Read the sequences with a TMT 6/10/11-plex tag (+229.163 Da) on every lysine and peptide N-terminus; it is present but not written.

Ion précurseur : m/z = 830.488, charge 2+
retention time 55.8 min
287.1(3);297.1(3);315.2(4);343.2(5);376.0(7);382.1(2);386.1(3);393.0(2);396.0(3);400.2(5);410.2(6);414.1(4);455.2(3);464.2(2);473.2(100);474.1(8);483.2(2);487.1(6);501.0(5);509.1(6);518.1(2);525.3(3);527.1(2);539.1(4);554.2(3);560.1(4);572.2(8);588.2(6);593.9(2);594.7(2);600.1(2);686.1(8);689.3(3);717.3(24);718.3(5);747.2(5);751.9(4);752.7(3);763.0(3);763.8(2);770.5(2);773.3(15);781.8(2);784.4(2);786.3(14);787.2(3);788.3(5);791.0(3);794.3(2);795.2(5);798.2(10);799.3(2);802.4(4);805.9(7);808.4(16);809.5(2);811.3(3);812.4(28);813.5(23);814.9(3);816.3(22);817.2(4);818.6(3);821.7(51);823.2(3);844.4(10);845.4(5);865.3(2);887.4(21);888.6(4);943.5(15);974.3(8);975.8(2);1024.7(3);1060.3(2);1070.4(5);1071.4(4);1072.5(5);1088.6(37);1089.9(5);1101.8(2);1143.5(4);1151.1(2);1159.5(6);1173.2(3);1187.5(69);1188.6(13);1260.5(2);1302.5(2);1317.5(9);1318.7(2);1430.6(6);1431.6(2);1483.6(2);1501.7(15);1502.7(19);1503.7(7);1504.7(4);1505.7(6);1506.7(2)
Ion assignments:
- 315.2: a1
- 343.2: b1
- 376.0: y1
- 382.1: b2-H2O
- 400.2: b2
- 455.2: y2-H2O
- 473.2: y2
- 474.1: y2 M+1
- 487.1: b3
- 554.2: y3-H2O
- 560.1: a4
- 572.2: y3
- 588.2: b4
- 686.1: y4
- 689.3: a5
- 717.3: b5
- 718.3: b5 M+1
- 773.3: y5
- 788.3: a6
- 798.2: b6-H2O
- 799.3: b6-H2O M+1
- 816.3: b6
- 817.2: b6 M+1
- 821.7: p-H2O(2+)
- 844.4: y6
- 845.4: y6 M+1
- 887.4: b7
- 888.6: b7 M+1
- 943.5: y7
- 974.3: b8
- 1070.4: b9-H2O
- 1072.5: y8
- 1088.6: b9
- 1159.5: a10
- 1187.5: b10
- 1188.6: b10 M+1
- 1260.5: y10
- 1317.5: y11
Call: LGSTEVASNVPK, secure, 99%
Mods: only the fixed ones | Chemical formula: C67[13C]8H128N16[15N]2O23 | Backbone bonds with an ion: 11 of 11 | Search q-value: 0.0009 | Protein's organism: Homo sapiens | Order not shown by the fragments: none

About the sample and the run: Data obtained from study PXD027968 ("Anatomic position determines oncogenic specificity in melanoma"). The biological source of the sample is Homo sapiens. Sample conditions: strain: WM3918; material: melanoma cells; genotype: CRKL overexpression; extract: anti-V5 immunoprecipitation; multiplexed groups: V5-tagged CRKL bait (6 replicates) and untagged CRKL control (5 replicates). Digestion was done with trypsin. Instrument: Orbitrap Fusion Lumos (fragmentation by CID). Fragment tolerance: 0.5 m/z.